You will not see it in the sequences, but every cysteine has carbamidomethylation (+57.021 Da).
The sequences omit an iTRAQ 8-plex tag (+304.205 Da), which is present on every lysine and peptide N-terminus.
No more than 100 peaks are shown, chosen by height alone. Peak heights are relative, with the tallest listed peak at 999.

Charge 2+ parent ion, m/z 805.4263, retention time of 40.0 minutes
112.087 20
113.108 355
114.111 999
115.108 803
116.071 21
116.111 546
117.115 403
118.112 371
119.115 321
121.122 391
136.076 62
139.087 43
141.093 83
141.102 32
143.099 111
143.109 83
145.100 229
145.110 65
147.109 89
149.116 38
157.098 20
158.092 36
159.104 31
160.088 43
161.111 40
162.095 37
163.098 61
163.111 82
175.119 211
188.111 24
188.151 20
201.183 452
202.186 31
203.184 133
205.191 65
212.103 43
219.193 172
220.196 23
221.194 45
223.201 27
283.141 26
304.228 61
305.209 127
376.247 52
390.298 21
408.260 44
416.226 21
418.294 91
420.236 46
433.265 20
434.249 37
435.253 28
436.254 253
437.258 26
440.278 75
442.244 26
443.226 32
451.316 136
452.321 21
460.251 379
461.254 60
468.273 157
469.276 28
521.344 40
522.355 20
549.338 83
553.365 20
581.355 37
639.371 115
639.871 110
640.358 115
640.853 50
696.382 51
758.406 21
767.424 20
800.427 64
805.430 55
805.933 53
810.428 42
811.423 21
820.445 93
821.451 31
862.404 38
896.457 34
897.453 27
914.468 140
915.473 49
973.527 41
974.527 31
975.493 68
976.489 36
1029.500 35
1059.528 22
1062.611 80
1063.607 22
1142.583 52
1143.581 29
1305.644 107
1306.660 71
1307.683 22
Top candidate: YLDNPNALTER
Estimated confidence: 0.99
Elemental formula: C63[13C]7H112N19[15N]O23
Protein match: KN motif and ankyrin repeat domain-containing protein 2 (KANK2, Q63ZY3)
Protein positions: 604-614
Organism: Homo sapiens
Precursor neutral mass: 1608.838 Da
Order not shown by the fragments: P5-E10
Ions assigned:
m/z 112.087: immonium R-NH3
m/z 113.108: reporter
m/z 114.111: reporter
m/z 115.108: reporter
m/z 116.111: reporter
m/z 117.115: reporter
m/z 118.112: reporter
m/z 119.115: reporter
m/z 121.122: reporter
m/z 136.076: immonium Y
m/z 158.092: y(1)-NH3+
m/z 175.119: y(1)+
m/z 440.278: a(1)+
m/z 468.273: b(1)+
m/z 469.276: b(1)+ 13C
m/z 553.365: a(2)+
m/z 581.355: b(2)+
m/z 696.382: b(3)+
m/z 800.427: y(7)+
m/z 805.430: precursor++
m/z 805.933: precursor++ 13C
m/z 810.428: b(4)+
m/z 896.457: y(8)-H2O+
m/z 897.453: y(8)-H2O+ 13C
m/z 914.468: y(8)+
m/z 915.473: y(8)+ 13C
m/z 1029.500: y(9)+
m/z 1142.583: y(10)+
m/z 1143.581: y(10)+ 13C

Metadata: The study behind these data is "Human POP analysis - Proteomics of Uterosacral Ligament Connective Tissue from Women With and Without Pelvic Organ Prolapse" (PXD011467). Sample: Homo sapiens. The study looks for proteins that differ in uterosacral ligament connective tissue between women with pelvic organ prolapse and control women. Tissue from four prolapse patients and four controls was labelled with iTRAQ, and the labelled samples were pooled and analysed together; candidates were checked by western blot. Cleavage enzyme: trypsin. Note that the instrument was Q Exactive.